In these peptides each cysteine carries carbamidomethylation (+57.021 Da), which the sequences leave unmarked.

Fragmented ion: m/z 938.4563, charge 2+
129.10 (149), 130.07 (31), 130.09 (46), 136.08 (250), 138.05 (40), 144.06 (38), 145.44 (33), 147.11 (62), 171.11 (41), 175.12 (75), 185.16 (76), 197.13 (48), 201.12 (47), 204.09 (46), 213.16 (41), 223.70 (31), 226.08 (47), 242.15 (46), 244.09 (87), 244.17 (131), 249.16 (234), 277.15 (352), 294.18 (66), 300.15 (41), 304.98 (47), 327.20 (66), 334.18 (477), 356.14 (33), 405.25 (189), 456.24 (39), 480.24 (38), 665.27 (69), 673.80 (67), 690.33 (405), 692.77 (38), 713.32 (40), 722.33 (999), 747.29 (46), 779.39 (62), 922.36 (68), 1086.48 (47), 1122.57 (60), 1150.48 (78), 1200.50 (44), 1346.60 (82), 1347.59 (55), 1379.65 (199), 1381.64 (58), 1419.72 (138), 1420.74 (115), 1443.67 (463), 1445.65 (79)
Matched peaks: 147.11: y1 | 244.17: y2 | 665.27: y5 | 1150.48: y10 | 1346.60: y12 | 673.80: y12^2+ | 1443.67: y13 | 722.33: y13^2+ | 277.15: b2 | 334.18: b3 | 129.10: y1-H2O | 130.09: y1-NH3 | 1086.48: y10-CH4SO | 1379.65: y13-CH4SO | 690.33: y13-CH4SO^2+ | 713.32: y13-H2O^2+ | 249.16: a2 | 171.11: int. LG | 185.16: int. VL-CO | 197.13: int. VP | 213.16: int. VL | 294.18: int. VPP | 300.15: int. LDA | 136.08: Imm-Y
Suggested sequence: YLGVPPVLDAADM[+15.9949]CNPK, probability 99%
Molecular formula: C82H130N20O26S2; Backbone bonds with an ion: 8 of 16

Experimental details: Cleaved with trypsin. These are HCD spectra acquired on Q Exactive HF-X.